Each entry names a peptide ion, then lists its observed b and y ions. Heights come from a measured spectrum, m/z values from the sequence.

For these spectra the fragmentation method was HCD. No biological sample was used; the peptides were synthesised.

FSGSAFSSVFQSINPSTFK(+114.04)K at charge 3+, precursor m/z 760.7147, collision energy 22
147.113, 0.08 "y1"
235.108, 0.34 "b2"
379.161, 0.10 "b4"
411.229, 0.47 "y6^2"
450.198, 0.17 "b5"
468.251, 0.36 "y7^2"
536.319, 0.10 "y3"
597.267, 0.12 "b6"
705.872, 0.17 "y11^2"
821.452, 1.00 "y6"
842.439, 0.22 "y14^2"
870.399, 0.22 "b9"
915.973, 0.35 "y15^2"
935.495, 0.66 "y7"
951.491, 0.34 "y16^2"
995.007, 0.15 "y17^2"
1023.518, 0.88 "y18^2"
1067.034, 0.21 "y19^2"
1232.558, 0.12 "b12"
1459.685, 0.13 "b14"

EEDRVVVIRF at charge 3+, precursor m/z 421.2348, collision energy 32
166.086, 0.22 "y1"
267.674, 0.01 "y4^2"
322.187, 0.10 "y2"
435.271, 0.43 "y3"
444.793, 0.08 "y7^2"
502.306, 0.18 "y8^2"
530.221, 0.04 "b4"
534.340, 1.00 "y4"
566.827, 0.12 "y9^2"
629.289, 0.05 "b5"
633.408, 0.16 "y5"
728.357, 0.02 "b6"
732.477, 0.02 "y6"

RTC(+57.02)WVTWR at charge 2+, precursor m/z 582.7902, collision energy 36
175.119, 1.00 "y1"
302.637, 0.07 "b4^2"
361.198, 0.11 "y2"
402.695, 0.04 "b6^2"
418.187, 0.09 "b3"
462.246, 0.15 "y3"
604.266, 0.22 "b4"
703.334, 0.35 "b5"
747.394, 0.19 "y5"
804.382, 0.54 "b6"
907.424, 0.31 "y6"
990.461, 0.17 "b7"
1008.472, 0.56 "y7"

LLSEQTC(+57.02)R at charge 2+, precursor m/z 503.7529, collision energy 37
175.119, 0.08 "y1"
227.175, 0.11 "b2"
314.207, 0.01 "b3"
335.150, 0.05 "y2"
436.197, 0.09 "y3"
564.256, 0.19 "y4"
693.298, 0.13 "y5"
780.331, 1.00 "y6"
893.415, 0.16 "y7"

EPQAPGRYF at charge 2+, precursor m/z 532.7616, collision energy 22
166.086, 0.04 "y1"
320.166, 0.07 "y5^2"
329.150, 0.03 "y2"
419.714, 0.04 "y7^2"
426.198, 0.02 "b4"
468.240, 0.03 "y8^2"
542.272, 0.05 "y4"
639.325, 1.00 "y5"
710.362, 0.15 "y6"
838.421, 0.04 "y7"

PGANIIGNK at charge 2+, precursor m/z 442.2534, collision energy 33
147.113, 1.00 "y1"
155.081, 0.30 "b2"
226.119, 0.41 "b3"
261.156, 0.17 "y2"
318.177, 0.54 "y3"
340.162, 0.30 "b4"
431.261, 0.39 "y4"
453.246, 0.42 "b5"
623.351, 0.26 "b7"
658.388, 0.09 "y6"
729.425, 0.18 "y7"
737.394, 0.10 "b8"
786.447, 0.83 "y8"

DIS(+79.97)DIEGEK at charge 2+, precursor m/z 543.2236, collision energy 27
147.113, 0.18 "y1"
229.118, 0.32 "b2"
276.155, 0.05 "y2"
333.177, 0.26 "y3"
396.117, 0.05 "b3"
462.219, 0.24 "y4"
511.144, 0.06 "b4"
575.304, 0.21 "y5"
690.330, 0.18 "y6"
857.329, 1.00 "y7"

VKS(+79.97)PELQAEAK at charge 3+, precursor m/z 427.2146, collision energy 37
147.113, 0.58 "y1"
198.088, 0.02 "b3^2"
218.150, 1.00 "y2"
228.171, 0.36 "b2"
311.136, 0.19 "b5^2"
330.190, 0.05 "y6^2"
347.193, 0.16 "y3"
395.169, 0.07 "b3"
418.230, 0.65 "y4"
443.237, 0.02 "y8^2"
546.288, 0.21 "y5"
621.264, 0.15 "b5"
659.372, 0.13 "y6"
885.468, 0.06 "y8"